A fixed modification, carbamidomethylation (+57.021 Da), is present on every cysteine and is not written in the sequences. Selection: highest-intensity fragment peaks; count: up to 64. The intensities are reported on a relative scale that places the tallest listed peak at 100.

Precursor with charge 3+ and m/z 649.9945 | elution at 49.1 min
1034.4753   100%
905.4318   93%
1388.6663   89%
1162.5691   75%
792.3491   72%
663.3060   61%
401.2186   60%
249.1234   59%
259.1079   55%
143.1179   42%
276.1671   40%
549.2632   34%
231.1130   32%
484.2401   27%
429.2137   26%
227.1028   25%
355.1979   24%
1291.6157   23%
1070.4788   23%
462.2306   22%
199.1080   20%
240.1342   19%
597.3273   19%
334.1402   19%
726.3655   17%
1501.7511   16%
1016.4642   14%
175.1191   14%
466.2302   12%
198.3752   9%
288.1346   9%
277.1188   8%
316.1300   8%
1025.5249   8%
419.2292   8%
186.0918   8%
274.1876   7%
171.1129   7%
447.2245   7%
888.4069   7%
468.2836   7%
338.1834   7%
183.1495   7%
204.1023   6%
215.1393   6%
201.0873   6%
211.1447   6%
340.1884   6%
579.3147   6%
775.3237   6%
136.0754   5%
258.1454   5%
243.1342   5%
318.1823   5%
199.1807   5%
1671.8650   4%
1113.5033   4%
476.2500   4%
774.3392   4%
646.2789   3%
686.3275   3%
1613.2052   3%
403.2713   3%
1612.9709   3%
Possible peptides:
* EFGILPEKELENSGETR	99%
Mods: none
Error: +1.6 ppm
Intensity explained: 84%
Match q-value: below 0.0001
Organism: Schistosoma mansoni
Observed mass: 1946.962 Da
Order not fixed by the main ion series: E1-F2, G14-E15
Assignments: 1034.4753 is y9, 905.4318 is y8, 1388.6663 is y12, 1162.5691 is y10, 792.3491 is y7, 663.3060 is y6, 249.1234 is a2, 259.1079 is b2-H2O, 143.1179 is GI-CO internal, 276.1671 is y2, 549.2632 is y5, 484.2401 is PEKE internal, 429.2137 is b4-H2O, 227.1028 is PE internal, 355.1979 is PEK internal, 1291.6157 is y11, 462.2306 is y4, 199.1080 is PE-CO internal, 240.1342 is EK-H2O internal, 597.3273 is PEKEL internal, 334.1402 is b3, 726.3655 is PEKELE internal, 1501.7511 is y13, 1016.4642 is y9-H2O, 175.1191 is y1, 277.1188 is b2, 316.1300 is b3-H2O, 1025.5249 is b9-H2O, 419.2292 is a4, 171.1129 is GI internal, 447.2245 is b4, 888.4069 is y8-NH3, 468.2836 is LPEK internal, 183.1495 is LP-CO internal, 215.1393 is EL-CO internal, 211.1447 is LP internal, 340.1884 is LPE internal, 775.3237 is y7-NH3, 258.1454 is EK internal, 243.1342 is EL internal, 318.1823 is FGI internal, 1671.8650 is y15, 774.3392 is y7-H2O, 646.2789 is y6-NH3, 686.3275 is y12-NH3²⁺

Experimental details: The sample was obtained from Schistosoma mansoni. Conditions of this sample: material: esophageal fragment; time: adult, 45 days after mouse infection. Digest: trypsin.